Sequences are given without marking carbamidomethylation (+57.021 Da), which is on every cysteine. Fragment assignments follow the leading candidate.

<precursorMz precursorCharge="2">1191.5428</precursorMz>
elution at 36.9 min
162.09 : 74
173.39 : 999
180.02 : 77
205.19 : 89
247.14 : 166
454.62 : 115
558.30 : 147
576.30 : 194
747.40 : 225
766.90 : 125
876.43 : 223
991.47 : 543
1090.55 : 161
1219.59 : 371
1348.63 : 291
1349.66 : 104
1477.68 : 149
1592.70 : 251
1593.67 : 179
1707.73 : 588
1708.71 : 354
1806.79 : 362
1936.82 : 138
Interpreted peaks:
747.40 y7
991.47 y9
1090.55 y10
1219.59 y11
1348.63 y12
1477.68 y13
1592.70 y14
1707.73 y15
1806.79 y16
247.14 b2
576.30 b5
558.30 b5-H2O
Rank 1: FVVTEVDDEEEVDESGDTVIR, probability 0.99
Mods: none
Elemental formula: C100H156N24O43
Monoisotopic mass: 2381.0758 Da
Mass error: -2.0 ppm
Explained intensity: 58%
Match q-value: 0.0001
Protein: DUF4193 family protein (FEAC_02500, A0A0D8FX87)
Location: 119-139
Taxon: Ferrimicrobium acidiphilum
Neutral mass: 2381.071 Da

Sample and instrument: Sample source (organism): Ferrimicrobium acidiphilum DSM 19497. Sample details: run type: fraction series; strain: DSM 19497; material: cells; fraction: basic reverse phase fraction 02. Digestion of the proteins employed trypsin. Mass spectrometer: Orbitrap Fusion. Fragmentation method: HCD.